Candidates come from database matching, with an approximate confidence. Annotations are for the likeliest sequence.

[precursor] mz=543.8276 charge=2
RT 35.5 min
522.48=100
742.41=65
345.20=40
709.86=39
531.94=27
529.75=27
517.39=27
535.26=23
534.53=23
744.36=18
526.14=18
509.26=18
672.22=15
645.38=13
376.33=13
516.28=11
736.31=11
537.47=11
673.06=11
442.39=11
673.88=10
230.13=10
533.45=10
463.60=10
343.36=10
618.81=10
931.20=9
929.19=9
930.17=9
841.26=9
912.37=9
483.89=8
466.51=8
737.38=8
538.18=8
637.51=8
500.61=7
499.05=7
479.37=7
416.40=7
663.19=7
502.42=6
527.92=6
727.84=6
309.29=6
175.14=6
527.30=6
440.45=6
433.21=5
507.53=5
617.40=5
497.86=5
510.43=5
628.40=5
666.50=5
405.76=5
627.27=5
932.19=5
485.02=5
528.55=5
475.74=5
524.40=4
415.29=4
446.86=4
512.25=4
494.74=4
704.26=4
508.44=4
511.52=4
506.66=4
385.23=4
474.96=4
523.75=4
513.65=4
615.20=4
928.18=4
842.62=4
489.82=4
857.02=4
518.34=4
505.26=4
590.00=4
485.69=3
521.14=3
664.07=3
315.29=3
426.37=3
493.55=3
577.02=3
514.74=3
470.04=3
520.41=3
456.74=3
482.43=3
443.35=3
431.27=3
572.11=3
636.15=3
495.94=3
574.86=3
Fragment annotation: b5 742.41; y3 345.20; y7 744.36; y6 645.38; b2 442.39; b1 343.36; y1 175.14; a1 315.29; b2 M+1 443.35
Matches:
  [TMT6plex]-LVGQDVAR (99%)
Modifications: a TMT 6/10/11-plex tag on the N-terminus; Mass error: +1.0 ppm; Cleavages seen: 4 of 7; Protein: Lipoprotein lipase (LPL, P06858); Residues: 130-137; Precursor neutral mass: 1085.641 Da; Order not fixed by the main ion series: G3-D5, V6-A7

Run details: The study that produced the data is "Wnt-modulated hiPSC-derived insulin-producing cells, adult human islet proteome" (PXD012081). The sample derives from Homo sapiens. Conditions of this sample: run type: fraction series; material: hiPSC-derived pancreatic endocrine cells and adult pancreatic islets (mixed in TMT pool); extract: basic pH reversed-phase peptide fraction. The peptides come from proteins digested with trypsin. Instrument: Orbitrap Fusion; fragmentation: CID. Fragments were measured at unit resolution, so match them within 0.5 m/z.